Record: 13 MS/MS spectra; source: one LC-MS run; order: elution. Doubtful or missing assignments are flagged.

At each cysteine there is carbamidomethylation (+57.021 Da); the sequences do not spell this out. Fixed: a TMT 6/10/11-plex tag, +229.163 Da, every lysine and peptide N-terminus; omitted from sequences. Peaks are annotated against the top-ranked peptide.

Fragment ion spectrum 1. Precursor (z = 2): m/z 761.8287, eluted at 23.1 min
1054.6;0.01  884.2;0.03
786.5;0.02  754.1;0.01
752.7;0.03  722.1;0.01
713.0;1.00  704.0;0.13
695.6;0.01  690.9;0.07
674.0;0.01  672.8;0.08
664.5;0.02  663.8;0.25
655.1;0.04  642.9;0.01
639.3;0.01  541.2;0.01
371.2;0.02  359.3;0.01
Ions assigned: y3 (371.2) | b5 (884.2) | y5-H3PO4 (541.2) | b5-H3PO4 (786.5) | precursor-H3PO4++ (713.0) | precursor-H2O++ (752.7)
ID: ES(+79.97)SRDTS(+79.97)PVR (prob. 0.40); ESS(+79.97)RDTS(+79.97)PVR (prob. 0.40)

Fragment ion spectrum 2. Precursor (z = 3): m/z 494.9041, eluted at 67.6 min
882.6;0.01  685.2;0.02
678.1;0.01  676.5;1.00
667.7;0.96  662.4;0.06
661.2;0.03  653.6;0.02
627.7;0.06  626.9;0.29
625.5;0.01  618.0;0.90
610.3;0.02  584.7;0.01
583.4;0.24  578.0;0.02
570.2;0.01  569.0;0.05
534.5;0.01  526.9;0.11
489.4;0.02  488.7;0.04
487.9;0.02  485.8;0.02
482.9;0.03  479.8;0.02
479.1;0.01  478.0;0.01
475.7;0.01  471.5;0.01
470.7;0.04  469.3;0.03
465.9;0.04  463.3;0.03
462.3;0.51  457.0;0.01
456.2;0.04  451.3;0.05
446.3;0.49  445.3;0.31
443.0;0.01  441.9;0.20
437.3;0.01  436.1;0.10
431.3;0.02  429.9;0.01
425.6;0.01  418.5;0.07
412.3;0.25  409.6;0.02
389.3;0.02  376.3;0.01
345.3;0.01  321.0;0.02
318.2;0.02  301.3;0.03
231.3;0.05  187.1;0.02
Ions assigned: y2 (231.3) | y8++ (465.9) | b5++ (469.3) | b6++ (526.9) | b7++ (583.4) | b8++ (626.9) | b9++ (676.5) | b8-H2O++ (618.0) | b8-H2O+++ (412.3) | b9-H2O++ or b9-NH3++ (667.7) | precursor-H3PO4+++ (462.3)
ID: S(+79.97)RSCHDLSVL (prob. 0.90); SRS(+79.97)CHDLSVL (prob. 0.10)

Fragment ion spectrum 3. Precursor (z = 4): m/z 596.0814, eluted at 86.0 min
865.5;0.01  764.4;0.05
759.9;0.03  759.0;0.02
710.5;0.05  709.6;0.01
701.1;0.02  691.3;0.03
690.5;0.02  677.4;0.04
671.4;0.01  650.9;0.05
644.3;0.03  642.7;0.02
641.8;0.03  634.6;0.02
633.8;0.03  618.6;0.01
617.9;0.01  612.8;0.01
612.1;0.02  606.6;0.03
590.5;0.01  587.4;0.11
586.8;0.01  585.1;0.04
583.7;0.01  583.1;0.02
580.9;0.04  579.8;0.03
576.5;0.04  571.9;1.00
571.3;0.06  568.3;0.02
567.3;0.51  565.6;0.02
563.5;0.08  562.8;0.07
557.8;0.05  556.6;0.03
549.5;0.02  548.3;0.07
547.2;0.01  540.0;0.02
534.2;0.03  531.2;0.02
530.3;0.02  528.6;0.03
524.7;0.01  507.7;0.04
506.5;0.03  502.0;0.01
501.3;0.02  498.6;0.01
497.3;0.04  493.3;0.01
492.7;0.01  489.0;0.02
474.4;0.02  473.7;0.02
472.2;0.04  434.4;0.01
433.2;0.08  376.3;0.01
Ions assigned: y3 (548.3) | y4 (677.4) | y5 (764.4) | b7-H3PO4++ (585.1) | precursor-H3PO4++++ (571.9)
ID: GTQKS(+79.97)IIIHTSEDGK (prob. 0.75); GT(+79.97)QKSIIIHTSEDGK (prob. 0.25)

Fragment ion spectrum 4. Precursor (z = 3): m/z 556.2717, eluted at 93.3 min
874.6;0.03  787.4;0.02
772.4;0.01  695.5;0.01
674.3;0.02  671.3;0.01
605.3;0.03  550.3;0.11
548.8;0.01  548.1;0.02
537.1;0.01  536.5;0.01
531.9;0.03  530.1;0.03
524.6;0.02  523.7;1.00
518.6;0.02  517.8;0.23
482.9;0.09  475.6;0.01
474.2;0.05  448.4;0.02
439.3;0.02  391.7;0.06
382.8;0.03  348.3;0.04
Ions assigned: y4 (474.2) | y5 (605.3) | y6 (772.4) | b4++ (348.3) | b5++ (391.7) | b6++ (448.4) | b7++ (531.9) | y6-H3PO4 (674.3) | y7-H3PO4 (787.4) | y8-H3PO4 (874.6) | b7-H3PO4++ (482.9) | precursor-H3PO4+++ (523.7) | precursor-H2O+++ (550.3)
ID: SIQHSIS(+79.97)MPAMR (prob. 0.80); SIQHS(+79.97)ISMPAMR (prob. 0.10)

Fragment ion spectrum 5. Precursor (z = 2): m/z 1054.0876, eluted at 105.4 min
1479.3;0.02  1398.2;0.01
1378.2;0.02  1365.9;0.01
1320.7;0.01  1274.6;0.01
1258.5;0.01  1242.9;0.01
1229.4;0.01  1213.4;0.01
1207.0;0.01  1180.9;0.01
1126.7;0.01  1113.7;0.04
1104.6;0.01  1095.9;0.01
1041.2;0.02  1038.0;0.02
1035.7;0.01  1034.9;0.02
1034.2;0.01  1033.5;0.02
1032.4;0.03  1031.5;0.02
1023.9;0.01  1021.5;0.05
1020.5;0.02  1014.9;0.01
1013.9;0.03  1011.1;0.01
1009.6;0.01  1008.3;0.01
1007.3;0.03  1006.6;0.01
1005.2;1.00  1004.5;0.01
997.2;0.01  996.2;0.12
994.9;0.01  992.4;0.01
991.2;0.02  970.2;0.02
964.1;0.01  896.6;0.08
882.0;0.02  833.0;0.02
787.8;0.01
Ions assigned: y8 (1113.7) | y13++ (882.0) | b6-H3PO4 (896.6) | precursor-H3PO4++ (1005.2)
ID: DVINRS(+79.97)PTQLQLGK (prob. 0.60)

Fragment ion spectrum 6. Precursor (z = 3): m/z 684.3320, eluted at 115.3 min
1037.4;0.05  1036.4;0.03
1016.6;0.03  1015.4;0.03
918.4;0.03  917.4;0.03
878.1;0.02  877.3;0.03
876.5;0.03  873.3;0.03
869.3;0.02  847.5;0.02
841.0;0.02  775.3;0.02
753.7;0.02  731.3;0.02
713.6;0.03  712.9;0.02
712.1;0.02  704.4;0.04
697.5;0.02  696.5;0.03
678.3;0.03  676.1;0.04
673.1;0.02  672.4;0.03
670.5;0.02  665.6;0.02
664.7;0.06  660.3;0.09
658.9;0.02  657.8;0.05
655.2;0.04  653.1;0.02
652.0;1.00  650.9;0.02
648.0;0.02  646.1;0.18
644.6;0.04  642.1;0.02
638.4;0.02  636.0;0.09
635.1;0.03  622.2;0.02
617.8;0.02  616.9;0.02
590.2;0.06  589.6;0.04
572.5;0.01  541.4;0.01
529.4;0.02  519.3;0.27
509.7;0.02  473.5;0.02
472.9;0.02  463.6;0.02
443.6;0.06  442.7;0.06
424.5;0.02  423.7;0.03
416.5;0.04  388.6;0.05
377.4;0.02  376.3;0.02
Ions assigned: y10 (1036.4) | b5 (873.3) | b7 (1015.4) | b4-H3PO4 (660.3) | b7-H3PO4 (917.4) | b12-H3PO4++ (712.9) | precursor-H3PO4+++ (652.0)
ID: TFS(+79.97)LDAAPADHSLGPSR (prob. 0.60); T(+79.97)FSLDAAPADHSLGPSR (prob. 0.30)

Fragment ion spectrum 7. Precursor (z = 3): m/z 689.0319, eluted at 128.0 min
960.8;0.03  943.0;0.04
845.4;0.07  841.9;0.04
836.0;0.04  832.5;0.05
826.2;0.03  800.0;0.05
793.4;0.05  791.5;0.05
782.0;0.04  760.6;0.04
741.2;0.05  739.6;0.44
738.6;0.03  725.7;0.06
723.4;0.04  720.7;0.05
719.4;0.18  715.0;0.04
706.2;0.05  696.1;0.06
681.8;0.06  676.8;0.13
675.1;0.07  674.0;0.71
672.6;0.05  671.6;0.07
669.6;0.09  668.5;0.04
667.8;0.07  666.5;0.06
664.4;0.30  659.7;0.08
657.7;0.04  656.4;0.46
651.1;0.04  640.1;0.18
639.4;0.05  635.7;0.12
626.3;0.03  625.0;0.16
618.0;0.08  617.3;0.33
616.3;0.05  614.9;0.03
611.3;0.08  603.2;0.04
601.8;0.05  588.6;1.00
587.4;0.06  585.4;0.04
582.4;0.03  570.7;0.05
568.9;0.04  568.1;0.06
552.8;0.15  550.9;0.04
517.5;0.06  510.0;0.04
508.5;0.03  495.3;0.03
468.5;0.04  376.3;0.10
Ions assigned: y1 (376.3) | y3 (588.6) | y4 (719.4) | y5 (832.5) | b4 (616.3) | b8++ (552.8) | b9++ (617.3) | b10++ (674.0) | b11++ (739.6) | y10-H3PO4++ (676.8) | b7-H3PO4++ (468.5) | b10-H3PO4++ (625.0) | precursor-H3PO4+++ (656.4)
ID: SSVLVT(+79.97)HAELMPDK (prob. 0.75); SS(+79.97)VLVTHAELMPDK (prob. 0.15); S(+79.97)SVLVTHAELMPDK (prob. 0.05)

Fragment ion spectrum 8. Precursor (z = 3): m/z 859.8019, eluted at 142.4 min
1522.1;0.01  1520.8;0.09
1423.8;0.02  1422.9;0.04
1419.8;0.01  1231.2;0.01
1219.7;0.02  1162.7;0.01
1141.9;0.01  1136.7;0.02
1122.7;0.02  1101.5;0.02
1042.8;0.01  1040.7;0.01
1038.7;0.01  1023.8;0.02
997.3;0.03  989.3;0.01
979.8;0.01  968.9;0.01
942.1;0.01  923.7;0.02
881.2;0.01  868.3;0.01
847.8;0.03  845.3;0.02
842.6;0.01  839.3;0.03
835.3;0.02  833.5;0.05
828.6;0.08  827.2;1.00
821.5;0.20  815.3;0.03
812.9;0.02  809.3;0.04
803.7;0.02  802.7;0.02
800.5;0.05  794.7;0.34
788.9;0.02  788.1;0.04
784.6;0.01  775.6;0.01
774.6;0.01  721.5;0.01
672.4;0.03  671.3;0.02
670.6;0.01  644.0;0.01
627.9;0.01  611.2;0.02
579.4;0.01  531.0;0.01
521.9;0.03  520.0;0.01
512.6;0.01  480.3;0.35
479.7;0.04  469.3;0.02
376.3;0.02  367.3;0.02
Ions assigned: y4++ (480.3) | y5-H3PO4++ (521.9) | y8-H3PO4++ (672.4) | y13-H2O++ (997.3) | b3-H3PO4 (469.3) | b12-H3PO4 (1520.8) | b13-H3PO4++ (809.3) | precursor-H3PO4+++ (827.2)
ID: GIS(+79.97)QTNLITTVT(+79.97)PEKK (prob. 0.70); GISQT(+79.97)NLITTVT(+79.97)PEKK (prob. 0.10); GIS(+79.97)QTNLIT(+79.97)TVTPEKK (prob. 0.05); GIS(+79.97)QTNLITT(+79.97)VTPEKK (prob. 0.05)

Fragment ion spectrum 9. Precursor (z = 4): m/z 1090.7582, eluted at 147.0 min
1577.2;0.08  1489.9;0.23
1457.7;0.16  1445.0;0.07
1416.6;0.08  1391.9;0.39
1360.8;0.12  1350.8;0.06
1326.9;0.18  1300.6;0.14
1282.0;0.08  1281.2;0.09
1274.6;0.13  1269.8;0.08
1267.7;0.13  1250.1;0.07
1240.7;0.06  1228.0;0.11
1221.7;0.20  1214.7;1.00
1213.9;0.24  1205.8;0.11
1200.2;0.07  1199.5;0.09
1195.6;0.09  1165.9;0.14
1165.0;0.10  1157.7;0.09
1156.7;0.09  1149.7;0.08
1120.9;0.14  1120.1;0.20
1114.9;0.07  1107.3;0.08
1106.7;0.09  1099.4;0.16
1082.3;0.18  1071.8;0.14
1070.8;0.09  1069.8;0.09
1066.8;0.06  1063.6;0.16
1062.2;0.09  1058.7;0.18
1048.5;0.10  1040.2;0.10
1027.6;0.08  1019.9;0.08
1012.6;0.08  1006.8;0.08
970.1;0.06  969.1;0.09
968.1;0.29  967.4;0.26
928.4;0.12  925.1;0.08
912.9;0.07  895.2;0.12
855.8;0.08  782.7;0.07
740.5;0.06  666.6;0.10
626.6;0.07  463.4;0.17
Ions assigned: y2 (463.4) | y4 (740.5) | y7 (1027.6) | y8 (1156.7) | y9 (1269.8) | y19++ (1199.5) | b15++ (1120.1) | b19++ (1326.9) | y20-H3PO4++ (1240.7) | b14-H3PO4++ (1006.8) | b17-H3PO4++ (1165.0) | b18-H3PO4++ or b17++ (1213.9)
ID: YVSSDGTEKEEVT(+79.97)M(+15.99)QGMPQEPVNIEDGDNYSK (prob. 0.85); YVSSDGTEKEEVT(+79.97)MQGM(+15.99)PQEPVNIEDGDNYSK (prob. 0.05)

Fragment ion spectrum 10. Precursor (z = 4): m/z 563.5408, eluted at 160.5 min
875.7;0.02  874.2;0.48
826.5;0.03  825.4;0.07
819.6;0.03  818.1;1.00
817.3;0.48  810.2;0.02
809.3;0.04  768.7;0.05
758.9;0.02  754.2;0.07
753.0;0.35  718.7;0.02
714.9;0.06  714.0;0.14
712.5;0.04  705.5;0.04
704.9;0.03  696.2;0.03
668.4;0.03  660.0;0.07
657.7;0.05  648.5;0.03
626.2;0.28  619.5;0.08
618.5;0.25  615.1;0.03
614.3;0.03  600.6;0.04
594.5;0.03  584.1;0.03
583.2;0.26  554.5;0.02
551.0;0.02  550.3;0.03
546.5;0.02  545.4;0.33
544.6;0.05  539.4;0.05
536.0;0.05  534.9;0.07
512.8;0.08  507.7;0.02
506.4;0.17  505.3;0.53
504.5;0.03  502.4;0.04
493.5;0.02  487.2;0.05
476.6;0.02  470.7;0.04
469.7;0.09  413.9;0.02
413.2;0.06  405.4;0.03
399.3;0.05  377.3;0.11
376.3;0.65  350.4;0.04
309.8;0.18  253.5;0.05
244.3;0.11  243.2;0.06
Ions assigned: y1 (376.3) | y2 (505.3) | y3 (618.5) | y3++ (309.8) | y9++ (714.0) | b5 (825.4) | b10++ (753.0) | b11++ (817.3) | b12++ (874.2) | b4-H3PO4 (614.3) | b11-H3PO4++ (768.7) | y1 iso1 (377.3) | y2 iso1 (506.4) | y3 iso1 (619.5) | b5 iso1 (826.5)
ID: SDS(+79.97)LILDHQWELEK (prob. 0.60); S(+79.97)DSLILDHQWELEK (prob. 0.35)

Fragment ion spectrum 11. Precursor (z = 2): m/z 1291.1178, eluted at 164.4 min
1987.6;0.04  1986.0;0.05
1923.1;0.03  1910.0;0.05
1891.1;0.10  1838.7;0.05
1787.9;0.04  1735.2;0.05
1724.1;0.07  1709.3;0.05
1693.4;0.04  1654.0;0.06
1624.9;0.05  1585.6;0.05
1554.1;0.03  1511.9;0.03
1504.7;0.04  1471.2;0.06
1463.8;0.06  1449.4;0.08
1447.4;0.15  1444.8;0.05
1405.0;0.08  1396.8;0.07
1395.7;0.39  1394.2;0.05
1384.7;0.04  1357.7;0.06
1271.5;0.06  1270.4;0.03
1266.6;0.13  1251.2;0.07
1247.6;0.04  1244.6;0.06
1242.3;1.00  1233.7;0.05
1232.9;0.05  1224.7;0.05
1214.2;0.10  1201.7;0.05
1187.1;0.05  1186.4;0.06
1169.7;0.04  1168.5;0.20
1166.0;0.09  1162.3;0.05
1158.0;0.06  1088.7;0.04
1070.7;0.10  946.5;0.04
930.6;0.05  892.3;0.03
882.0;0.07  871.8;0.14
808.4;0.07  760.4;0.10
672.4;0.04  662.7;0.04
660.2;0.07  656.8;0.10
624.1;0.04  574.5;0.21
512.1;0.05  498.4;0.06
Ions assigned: y5 (574.5) | y11 (1201.7) | y13 (1395.7) | y16 (1624.9) | y17 (1724.1) | b3-H3PO4 (498.4) | b5-H3PO4 (760.4) | b9-H3PO4 (1088.7) | b9-H2O (1168.5) | b10-NH3 (1266.6) | b16-H2O (1891.1) | b17-H3PO4 (1910.0) | precursor-H3PO4++ (1242.3) | y13 iso1 (1396.8)
ID: AQS(+79.97)FDVASAPPAAEWAVPQSSR (prob. 0.90)

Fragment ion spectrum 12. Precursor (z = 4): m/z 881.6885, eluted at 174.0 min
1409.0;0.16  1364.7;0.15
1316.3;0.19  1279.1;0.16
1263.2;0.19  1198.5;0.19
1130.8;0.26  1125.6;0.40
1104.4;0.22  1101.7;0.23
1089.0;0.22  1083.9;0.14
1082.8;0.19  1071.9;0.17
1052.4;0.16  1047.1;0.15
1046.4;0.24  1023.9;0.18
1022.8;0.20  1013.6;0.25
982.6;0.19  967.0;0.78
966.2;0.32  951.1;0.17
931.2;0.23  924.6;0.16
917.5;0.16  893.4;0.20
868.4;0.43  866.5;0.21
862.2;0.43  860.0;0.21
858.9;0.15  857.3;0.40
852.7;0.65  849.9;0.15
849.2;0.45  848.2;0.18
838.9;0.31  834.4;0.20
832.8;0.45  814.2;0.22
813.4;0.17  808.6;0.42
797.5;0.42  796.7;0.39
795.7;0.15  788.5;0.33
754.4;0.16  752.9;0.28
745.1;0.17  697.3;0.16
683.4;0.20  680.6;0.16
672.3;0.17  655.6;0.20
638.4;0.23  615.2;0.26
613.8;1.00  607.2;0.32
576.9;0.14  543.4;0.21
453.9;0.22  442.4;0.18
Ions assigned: y22++ (1364.7) | b4 (683.4) | b13++ (860.0) | b15++ (967.0) | y12++ or b5 (796.7) | precursor-H3PO4++++ (857.3)
ID: IPENLTETT(+79.97)PIAELTWELEGGNDPMSK (prob. 0.30); IPENLTETTPIAELTWELEGGNDPMS(+79.97)K (prob. 0.15); IPENLT(+79.97)ETTPIAELTWELEGGNDPMSK (prob. 0.05); IPENLTET(+79.97)TPIAELTWELEGGNDPMSK (prob. 0.05)

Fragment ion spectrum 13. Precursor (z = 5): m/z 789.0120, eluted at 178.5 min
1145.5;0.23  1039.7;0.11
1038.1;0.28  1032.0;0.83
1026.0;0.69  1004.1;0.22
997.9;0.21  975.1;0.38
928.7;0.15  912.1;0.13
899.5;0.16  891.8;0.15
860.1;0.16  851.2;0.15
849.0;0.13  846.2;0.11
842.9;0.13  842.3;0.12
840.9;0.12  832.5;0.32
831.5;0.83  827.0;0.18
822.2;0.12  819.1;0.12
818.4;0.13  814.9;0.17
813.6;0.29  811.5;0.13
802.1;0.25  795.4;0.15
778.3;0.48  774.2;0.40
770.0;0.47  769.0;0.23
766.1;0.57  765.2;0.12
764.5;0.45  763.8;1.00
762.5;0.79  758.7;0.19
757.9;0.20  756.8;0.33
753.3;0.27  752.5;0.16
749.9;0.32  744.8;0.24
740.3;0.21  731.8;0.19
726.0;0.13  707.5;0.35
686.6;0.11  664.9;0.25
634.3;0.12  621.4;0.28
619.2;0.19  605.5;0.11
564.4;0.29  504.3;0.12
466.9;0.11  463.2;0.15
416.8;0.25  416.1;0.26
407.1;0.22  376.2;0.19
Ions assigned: y1 (376.2) | y2 (463.2) | y3 (564.4) | y4 (621.4) | y6 (831.5) | y7++ (466.9) | y20+++ (753.3) | b5 (752.5) | b12++ (686.6) | b20-H3PO4++ (1039.7) | y6 iso1 (832.5)
ID: RAS(+79.97)AGPVPGAVVIAEGLHPSLPS(+79.97)PTGNSTPLGTSK (prob. 0.15); RAS(+79.97)AGPVPGAVVIAEGLHPSLPSPTGNST(+79.97)PLGTSK (prob. 0.15); RASAGPVPGAVVIAEGLHPSLPS(+79.97)PTGNST(+79.97)PLGTSK (prob. 0.10); RASAGPVPGAVVIAEGLHPS(+79.97)LPSPTGNST(+79.97)PLGTSK (prob. 0.10)

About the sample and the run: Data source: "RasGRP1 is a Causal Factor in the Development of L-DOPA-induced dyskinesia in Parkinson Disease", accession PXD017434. Organism of origin: Mus musculus. The sample: material: striatum; treatment: L-DOPA; extract: phosphopeptide enrichment (Fe-NTA). Digestion protease: trypsin. The measurements used Orbitrap Fusion as the mass spectrometer and CID for fragmentation. Fragments were measured at unit resolution, so match them within 0.5 m/z.